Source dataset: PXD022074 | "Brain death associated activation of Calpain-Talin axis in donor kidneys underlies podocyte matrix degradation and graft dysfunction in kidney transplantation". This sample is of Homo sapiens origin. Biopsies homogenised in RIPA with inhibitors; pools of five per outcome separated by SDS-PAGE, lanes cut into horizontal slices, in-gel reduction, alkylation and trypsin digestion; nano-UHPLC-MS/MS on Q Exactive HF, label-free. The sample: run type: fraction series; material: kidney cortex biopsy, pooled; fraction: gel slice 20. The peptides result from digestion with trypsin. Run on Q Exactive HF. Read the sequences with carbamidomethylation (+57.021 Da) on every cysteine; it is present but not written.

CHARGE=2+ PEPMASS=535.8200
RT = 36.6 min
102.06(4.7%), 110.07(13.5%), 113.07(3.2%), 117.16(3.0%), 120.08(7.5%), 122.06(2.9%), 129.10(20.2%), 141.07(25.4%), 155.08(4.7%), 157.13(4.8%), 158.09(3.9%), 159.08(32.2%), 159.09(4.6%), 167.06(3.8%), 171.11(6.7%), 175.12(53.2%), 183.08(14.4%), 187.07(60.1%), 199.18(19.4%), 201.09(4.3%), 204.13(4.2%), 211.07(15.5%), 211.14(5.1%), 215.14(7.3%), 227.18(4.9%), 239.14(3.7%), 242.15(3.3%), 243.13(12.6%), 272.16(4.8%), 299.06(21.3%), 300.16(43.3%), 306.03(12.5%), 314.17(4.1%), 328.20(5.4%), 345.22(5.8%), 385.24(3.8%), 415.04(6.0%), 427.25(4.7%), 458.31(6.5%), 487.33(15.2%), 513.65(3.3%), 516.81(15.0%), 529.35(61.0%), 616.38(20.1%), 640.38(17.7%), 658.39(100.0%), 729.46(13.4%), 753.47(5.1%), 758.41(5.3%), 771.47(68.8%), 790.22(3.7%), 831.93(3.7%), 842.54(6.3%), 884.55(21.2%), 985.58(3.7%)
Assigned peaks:
175.12  y1 +R
658.39  y5
771.47  y6 +L
884.55  y7 +I
187.07  b2 +EG
300.16  b3 +I
158.09  y1-NH3
243.13  y4-NH3++
640.38  y5-H2O
753.47  y6-H2O
102.06  a1
159.08  a2
272.16  a3
171.11  internal-GI
199.18  internal-IL-CO
227.18  internal-IL
Suggested sequence: EGILRVEVR (80%)
Observed mass: 1069.625 Da